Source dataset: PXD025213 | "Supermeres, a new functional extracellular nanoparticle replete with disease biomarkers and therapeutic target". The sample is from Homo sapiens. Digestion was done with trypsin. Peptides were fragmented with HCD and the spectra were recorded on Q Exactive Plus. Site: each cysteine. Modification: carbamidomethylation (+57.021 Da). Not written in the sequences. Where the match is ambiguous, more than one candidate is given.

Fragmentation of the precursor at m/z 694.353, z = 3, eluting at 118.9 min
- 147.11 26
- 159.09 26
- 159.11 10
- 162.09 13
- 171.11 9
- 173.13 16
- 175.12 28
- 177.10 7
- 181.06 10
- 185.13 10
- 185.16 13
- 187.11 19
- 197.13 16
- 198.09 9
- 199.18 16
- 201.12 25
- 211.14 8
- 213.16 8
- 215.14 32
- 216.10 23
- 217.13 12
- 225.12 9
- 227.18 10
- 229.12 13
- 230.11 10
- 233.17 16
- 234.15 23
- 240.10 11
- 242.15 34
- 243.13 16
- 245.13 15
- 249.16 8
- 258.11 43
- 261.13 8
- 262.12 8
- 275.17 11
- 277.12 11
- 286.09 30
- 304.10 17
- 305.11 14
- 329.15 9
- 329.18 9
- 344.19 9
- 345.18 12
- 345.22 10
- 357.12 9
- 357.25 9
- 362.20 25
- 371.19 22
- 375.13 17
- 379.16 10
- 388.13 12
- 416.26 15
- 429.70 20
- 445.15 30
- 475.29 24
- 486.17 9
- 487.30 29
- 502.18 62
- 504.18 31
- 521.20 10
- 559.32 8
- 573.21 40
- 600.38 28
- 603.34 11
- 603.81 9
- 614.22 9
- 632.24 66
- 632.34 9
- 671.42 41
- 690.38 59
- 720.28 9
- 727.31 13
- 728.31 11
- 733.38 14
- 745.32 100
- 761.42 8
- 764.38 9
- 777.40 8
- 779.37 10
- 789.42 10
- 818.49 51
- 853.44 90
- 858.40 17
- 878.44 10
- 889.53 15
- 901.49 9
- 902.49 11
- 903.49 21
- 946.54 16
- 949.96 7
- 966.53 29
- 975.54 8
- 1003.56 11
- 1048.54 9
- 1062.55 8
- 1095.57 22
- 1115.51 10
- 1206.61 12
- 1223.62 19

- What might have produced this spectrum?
  #1 (ac)-NM(ox)AEQIIQEIYSQIQSK, probability 85%

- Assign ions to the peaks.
  y1 (147.11) | y2 (234.15) | b2-CH4SO (240.10) | b2-H2O (286.09) | b2 (304.10) | AEQ internal (329.15) | SQI internal (329.18) | y3-H2O (344.19) | y3-NH3 (345.18) | b3-H2O (357.12) | y3 (362.20) | EQI internal (371.19) | b3 (375.13) | YSQ internal (379.16) | y4 (475.29) | b4-H2O (486.17) | b4 (504.18) | y5 (603.34) | y10-NH3^2 (603.81) | b5-H2O (614.22) | b5 (632.24) | y6 (690.38) | b6-H2O (727.31) | b6 (745.32) | y7 (853.44) | b7 (858.40) | y8 (966.53) | y9 (1095.57) | b9 (1115.51) | y10-NH3 (1206.61) | y10 (1223.62)